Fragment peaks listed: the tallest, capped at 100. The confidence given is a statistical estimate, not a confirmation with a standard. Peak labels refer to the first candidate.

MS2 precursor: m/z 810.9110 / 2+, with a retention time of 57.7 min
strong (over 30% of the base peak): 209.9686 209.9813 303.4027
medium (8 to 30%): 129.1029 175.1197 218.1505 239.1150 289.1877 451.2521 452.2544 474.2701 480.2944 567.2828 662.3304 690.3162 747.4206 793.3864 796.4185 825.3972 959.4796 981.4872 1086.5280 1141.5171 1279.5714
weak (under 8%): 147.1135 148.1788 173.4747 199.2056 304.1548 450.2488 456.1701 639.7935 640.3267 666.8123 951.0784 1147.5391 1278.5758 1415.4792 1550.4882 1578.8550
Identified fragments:
147.1135	y1
218.1505	y2
289.1877	y3
474.2701	y5
662.3304	y7
825.3972	y8
981.4872	y10
1141.5171	y11
1278.5758	y12
639.7935	y12^2
690.3162	y13^2
480.2944	b4
640.3267	b5
796.4185	b7
959.4796	b8
1147.5391	b10
666.8123	b12^2
129.1029	y1-H2O
456.1701	internal-THC[Carbamidomethyl]G
1279.5714	y12+i
Candidate: KITHC[Carbamidomethyl]GVYGMGQAAK
ID confidence: 0.99
Alternative assignments: none
Calculated monoisotopic mass: 1619.7912 Da; Error: +10.0 ppm; Cleavages seen: 10 of 14; Residues the ladder does not order: K1-I2, G6-V7, G9-M10, G11-Q12

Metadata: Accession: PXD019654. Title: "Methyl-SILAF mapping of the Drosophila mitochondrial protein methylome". Derived from Drosophila melanogaster. Protease: trypsin. Method used for fragmentation: HCD.